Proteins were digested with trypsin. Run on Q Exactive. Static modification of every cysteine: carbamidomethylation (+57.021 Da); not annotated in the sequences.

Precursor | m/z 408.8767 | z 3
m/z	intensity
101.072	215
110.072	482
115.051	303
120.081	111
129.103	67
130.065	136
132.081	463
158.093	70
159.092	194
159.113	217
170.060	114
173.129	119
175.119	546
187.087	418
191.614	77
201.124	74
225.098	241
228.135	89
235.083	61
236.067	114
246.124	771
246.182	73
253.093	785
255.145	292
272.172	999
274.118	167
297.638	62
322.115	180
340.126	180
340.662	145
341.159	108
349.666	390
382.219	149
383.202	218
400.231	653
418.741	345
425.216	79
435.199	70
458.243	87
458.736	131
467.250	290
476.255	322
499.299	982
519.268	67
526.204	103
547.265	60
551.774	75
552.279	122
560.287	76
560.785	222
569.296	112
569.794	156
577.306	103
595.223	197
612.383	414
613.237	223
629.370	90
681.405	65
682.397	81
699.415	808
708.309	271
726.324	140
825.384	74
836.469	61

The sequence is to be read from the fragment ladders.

In neutral form, the 3+ precursor at m/z 408.8767 has a mass of 1223.608 Da.

The y-ion series, read from the C-terminus, with a start of 19.018 (water plus a proton):
y1 175.119: +156.101 = R
y2 272.172: +97.053 = P
y3 400.231: +128.059 = Q
y4 499.299: +99.068 = V
y5 612.383: +113.084 = L/I
y6 699.415: +87.032 = S
y7 836.469: +137.054 = H
From the final y ion to the whole peptide (MH+): 388.15 = a gap, not read here

b ions read from the N-terminal end; the starting point is a proton (1.007):
b2 274.118: +273.111 = possibly C(+57.02) + L/I, or S + W (order not shown)
b4 526.204: +252.086 = possibly D + H (order not shown)
b5 613.237: +87.033 = S
b6 726.324: +113.087 = L/I
b7 825.384: +99.060 = V
Beyond the last b ion, up to the whole peptide (MH+, less water): 381.22 = a gap, not read here

Across the two ladders, b 274.118 to the complement of y 836.469: 115.04 = D

From these steps alone: [gap 273.111]DHSLVQPR. Each L may be isoleucine.

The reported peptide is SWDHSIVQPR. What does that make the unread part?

SW accounts for the 273.111 gap (calc. 273.111).
Total: 1223.605 Da calculated, 1223.608 Da from the precursor.

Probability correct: 99%
Ion assignments:
m/z 272.172: y2
m/z 499.299: y4
m/z 699.415: y6
m/z 253.093: int. DH
m/z 246.124: a2
m/z 400.231: y3
m/z 175.119: y1
m/z 110.072: Imm-H
m/z 612.383: y5
m/z 418.741: y7++
m/z 476.255: y8++
m/z 255.145: y2-NH3
m/z 467.250: y8-H2O++
m/z 708.309: b6-H2O
m/z 225.098: int. HS
m/z 613.237: b5
m/z 560.785: y9-NH3++
m/z 383.202: y3-NH3
m/z 101.072: Imm-Q
m/z 595.223: b5-H2O
m/z 159.092: Imm-W
m/z 340.126: int. DHS
m/z 322.115: int. DHS-H2O
m/z 274.118: b2
m/z 569.794: y9++ isotope
m/z 382.219: y3-H2O
m/z 726.324: b6
m/z 173.129: int. SI-CO
m/z 569.296: y9++
m/z 526.204: b4
m/z 228.135: int. VQ
m/z 560.287: y9-H2O++
m/z 201.124: int. SI
m/z 825.384: b7
m/z 158.093: y1-NH3
m/z 681.405: y6-H2O
m/z 836.469: y7